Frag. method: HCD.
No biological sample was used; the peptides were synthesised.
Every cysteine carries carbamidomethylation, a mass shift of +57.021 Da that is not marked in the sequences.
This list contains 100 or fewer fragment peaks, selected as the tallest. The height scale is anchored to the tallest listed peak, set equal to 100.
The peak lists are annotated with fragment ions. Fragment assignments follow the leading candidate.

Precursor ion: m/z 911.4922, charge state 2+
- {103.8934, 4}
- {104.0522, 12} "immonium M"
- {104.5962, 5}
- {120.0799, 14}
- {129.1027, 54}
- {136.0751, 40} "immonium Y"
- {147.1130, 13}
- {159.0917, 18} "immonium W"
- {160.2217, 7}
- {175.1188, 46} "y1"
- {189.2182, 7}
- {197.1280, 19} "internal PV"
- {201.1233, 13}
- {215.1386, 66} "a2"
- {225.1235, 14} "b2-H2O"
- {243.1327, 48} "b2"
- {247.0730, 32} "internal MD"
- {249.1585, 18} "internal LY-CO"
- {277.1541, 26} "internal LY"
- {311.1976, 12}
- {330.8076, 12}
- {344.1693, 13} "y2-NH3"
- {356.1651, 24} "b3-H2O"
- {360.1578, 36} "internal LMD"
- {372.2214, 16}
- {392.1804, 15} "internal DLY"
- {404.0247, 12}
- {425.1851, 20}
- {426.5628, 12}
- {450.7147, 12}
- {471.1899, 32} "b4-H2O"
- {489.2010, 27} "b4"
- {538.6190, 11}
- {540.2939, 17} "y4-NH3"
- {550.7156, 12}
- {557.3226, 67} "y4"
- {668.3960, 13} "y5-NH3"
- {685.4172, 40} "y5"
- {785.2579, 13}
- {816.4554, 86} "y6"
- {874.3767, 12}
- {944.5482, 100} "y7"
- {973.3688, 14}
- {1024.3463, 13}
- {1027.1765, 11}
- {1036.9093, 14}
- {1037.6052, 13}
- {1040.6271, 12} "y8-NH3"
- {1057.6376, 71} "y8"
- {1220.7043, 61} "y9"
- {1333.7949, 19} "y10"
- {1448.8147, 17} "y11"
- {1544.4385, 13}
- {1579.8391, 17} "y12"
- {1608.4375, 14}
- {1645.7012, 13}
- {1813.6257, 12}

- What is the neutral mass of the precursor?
  1820.970 Da = 2 × (m/z − 1.00728).

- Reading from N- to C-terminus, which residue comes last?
  Arginine, symbol R.

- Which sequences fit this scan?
  ELMDLYLKMKPVWR
Match confidence: confident, 99%
Alternative assignments: none

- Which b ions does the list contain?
  b2 and b4.

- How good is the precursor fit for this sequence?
  Error +0.9 ppm vs. calculated m/z 911.4913.

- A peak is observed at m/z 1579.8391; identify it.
  The peak at m/z 1579.8391 is assigned to y12, which represents the last 12 residues (MDLYLKMKPVWR), charge 1+.

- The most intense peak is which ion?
  For m/z 944.5482, the assignment is y7: the last 7 residues (KMKPVWR), charge 1+.